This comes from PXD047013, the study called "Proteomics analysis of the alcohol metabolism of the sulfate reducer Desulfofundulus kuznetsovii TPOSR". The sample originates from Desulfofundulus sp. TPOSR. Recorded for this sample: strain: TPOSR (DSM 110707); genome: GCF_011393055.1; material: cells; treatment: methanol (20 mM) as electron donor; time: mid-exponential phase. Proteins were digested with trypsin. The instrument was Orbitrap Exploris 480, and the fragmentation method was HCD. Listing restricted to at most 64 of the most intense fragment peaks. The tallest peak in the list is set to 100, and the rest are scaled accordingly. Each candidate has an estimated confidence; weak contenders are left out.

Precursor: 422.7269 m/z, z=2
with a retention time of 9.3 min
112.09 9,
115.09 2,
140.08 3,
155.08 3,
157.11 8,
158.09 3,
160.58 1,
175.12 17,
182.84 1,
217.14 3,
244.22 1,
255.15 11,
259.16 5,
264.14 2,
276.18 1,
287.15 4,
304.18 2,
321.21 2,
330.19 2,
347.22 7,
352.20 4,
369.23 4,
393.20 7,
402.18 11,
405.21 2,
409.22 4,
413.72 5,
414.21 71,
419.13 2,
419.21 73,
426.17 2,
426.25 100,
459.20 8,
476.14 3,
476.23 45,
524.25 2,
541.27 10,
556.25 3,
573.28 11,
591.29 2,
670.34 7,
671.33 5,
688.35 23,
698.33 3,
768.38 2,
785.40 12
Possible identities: {"RFDGPPR": "99%"}
Intensity explained: 86%
Backbone bonds with an ion: 6 of 6
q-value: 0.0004
Observed mass: 843.439 Da
Peak assignments: [(426.25, "y4"), (419.21, "b3"), (414.21, "precursor-NH3^2"), (476.23, "b4"), (688.35, "y6"), (175.12, "y1"), (573.28, "b5"), (255.15, "y2-NH3"), (402.18, "b3-NH3"), (541.27, "y5"), (112.09, "imm R-NH3"), (459.20, "b4-NH3"), (157.11, "y1-H2O"), (670.34, "b6"), (413.72, "precursor-H2O^2"), (369.23, "y3"), (409.22, "y4-NH3"), (352.20, "y3-NH3"), (287.15, "b5^2"), (158.09, "y1-NH3"), (556.25, "b5-NH3"), (155.08, "internal GP"), (304.18, "b2"), (524.25, "y5-NH3"), (276.18, "a2")]